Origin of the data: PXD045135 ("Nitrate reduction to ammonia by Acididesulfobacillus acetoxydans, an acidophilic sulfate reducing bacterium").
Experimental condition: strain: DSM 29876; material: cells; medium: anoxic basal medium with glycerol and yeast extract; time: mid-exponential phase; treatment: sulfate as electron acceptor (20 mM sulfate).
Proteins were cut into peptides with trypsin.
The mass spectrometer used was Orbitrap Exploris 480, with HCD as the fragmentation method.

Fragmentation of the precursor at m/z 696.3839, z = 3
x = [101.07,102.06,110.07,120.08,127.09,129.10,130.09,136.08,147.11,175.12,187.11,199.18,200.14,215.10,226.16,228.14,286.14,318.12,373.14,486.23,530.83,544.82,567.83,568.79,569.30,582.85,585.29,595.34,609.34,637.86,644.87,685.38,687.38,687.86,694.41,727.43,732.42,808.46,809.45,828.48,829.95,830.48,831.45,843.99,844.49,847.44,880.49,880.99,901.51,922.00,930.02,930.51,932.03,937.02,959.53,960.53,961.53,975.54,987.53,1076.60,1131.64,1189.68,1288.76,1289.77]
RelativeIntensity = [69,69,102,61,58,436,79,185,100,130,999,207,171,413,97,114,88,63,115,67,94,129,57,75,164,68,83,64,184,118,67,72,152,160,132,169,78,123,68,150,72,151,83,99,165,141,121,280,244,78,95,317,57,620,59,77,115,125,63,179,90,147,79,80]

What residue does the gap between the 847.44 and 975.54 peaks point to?
Difference 128.10, in line with lysine (K) (residue mass 128.09).

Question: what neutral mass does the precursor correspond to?
2086.130 Da, which is the difference m/z − 1.00728 multiplied by 3.

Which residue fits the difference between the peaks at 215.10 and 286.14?
The separation is 71.04, consistent with alanine (A) at residue mass 71.04.

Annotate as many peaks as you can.
187.11 [a2]; 937.02 [y17++]; 215.10 [b2]; 901.51 [y16++]; 1076.60 [y9]; 844.49 [y15++ iso1]; 1189.68 [y10]; 847.44 [y7]; 694.41 [y12++]; 175.12 [y1]; 975.54 [y8]; 808.46 [y14++]; 373.14 [int. ADAD]; 843.99 [y15++]; 286.14 [b3]; 1289.77 [y11 iso1]; 1288.76 [y11]; 732.42 [y6]; 644.87 [y11++]; 595.34 [y10++]

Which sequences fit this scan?
DVADADIVVLTKDMAIKNR - very high, 99%

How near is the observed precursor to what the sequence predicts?
Taking 696.3770 as the calculated m/z, the error equals +9.9 ppm.

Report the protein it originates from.
Fructose-like phosphotransferase enzyme IIB component 2 (DEACI_0755, A0A8S0Y1Y5), residues 52 to 70.